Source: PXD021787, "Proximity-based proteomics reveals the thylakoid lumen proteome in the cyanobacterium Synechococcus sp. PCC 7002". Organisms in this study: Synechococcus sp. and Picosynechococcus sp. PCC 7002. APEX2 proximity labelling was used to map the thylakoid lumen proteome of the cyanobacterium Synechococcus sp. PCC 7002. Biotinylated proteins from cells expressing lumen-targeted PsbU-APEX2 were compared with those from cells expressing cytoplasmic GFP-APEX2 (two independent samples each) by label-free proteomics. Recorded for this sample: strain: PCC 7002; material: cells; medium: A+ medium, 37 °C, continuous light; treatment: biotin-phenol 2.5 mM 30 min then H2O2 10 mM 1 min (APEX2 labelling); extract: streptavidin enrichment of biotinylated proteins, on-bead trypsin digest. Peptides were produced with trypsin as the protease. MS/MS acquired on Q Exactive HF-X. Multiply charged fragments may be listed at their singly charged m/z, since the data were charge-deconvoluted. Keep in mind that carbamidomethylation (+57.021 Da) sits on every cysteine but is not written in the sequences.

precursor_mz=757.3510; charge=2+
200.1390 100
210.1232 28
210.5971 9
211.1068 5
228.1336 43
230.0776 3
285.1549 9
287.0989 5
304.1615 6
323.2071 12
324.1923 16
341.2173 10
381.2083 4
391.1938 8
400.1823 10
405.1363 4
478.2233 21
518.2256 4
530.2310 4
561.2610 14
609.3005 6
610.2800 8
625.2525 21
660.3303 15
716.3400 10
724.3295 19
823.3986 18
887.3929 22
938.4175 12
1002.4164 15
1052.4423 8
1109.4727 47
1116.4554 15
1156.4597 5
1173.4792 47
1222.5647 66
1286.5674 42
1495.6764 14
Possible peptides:
  QVLGNDYVM(+15.99)SSER 0.99
Modifications: oxidation on M9; Calculated monoisotopic mass: 1512.6879 Da; Precursor error: -0.3 ppm; Explained intensity: 83%; Bond coverage: 10 of 12; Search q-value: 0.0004; From protein: Phycobilisome 32.3 kDa linker polypeptide, phycocyanin-associated, rod (cpcC, Q05237); Measured neutral mass: 1512.687 Da
Fragment ions: 200.1390 -> a2 | 210.1232 -> b2-H2O | 211.1068 -> b2-NH3 | 228.1336 -> b2 | 230.0776 -> ND internal | 285.1549 -> LGN internal | 287.0989 -> GND internal | 304.1615 -> y2 | 323.2071 -> b3-H2O | 324.1923 -> b3-NH3 | 341.2173 -> b3 | 381.2083 -> b4-NH3 | 391.1938 -> y3 | 400.1823 -> LGND internal | 478.2233 -> y4 | 561.2610 -> y5-CH4SO | 609.3005 -> b6-H2O | 610.2800 -> b6-NH3 | 625.2525 -> y5 | 660.3303 -> y6-CH4SO | 724.3295 -> y6 | 887.3929 -> y7 | 938.4175 -> y8-CH4SO | 1002.4164 -> y8 | 1116.4554 -> y9 | 1156.4597 -> y10-NH3 | 1173.4792 -> y10 | 1222.5647 -> y11-CH4SO | 1286.5674 -> y11